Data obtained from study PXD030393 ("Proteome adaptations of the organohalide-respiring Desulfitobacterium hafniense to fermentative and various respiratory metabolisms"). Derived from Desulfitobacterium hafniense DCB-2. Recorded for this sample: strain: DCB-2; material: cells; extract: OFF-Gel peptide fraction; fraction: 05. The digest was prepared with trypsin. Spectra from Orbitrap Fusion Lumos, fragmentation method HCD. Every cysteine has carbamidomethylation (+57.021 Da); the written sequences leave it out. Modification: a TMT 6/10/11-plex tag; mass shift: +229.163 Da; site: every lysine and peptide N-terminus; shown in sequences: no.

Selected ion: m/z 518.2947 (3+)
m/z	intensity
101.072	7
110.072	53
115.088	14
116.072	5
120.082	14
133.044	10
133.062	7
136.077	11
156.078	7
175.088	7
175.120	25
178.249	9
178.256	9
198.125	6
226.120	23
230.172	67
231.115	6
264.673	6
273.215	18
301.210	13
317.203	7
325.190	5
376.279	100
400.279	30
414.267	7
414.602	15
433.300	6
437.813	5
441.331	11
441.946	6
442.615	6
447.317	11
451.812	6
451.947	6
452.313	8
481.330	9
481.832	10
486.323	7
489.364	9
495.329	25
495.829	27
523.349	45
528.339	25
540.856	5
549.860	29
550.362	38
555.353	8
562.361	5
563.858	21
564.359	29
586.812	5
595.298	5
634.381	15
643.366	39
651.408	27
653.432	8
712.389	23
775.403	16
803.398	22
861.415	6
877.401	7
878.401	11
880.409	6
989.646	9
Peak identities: imm Q (101.07); imm F (120.08); imm C(cam) (133.04); intact tag (230.17); a1 (273.22); b1 (301.21); y1 (376.28); b2 (400.28); y2 (523.35); b3 (528.34); y3-NH3 (634.38); b4 (643.37); y3 (651.41); a5 (775.40); b5 (803.40)
Putative IDs: {"AVQDCVQFK": "firm, 99%"}
Modified residues: only the fixed ones; Monoisotopic mass: 1551.8485 Da; Mass error: +8.9 ppm; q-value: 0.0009; Source protein: Dipeptidase (Dhaf_2770, B8FX75); Position in protein: 20-28; Taxon: Desulfitobacterium hafniense; Measured neutral mass: 1551.862 Da; Order taken from the database: none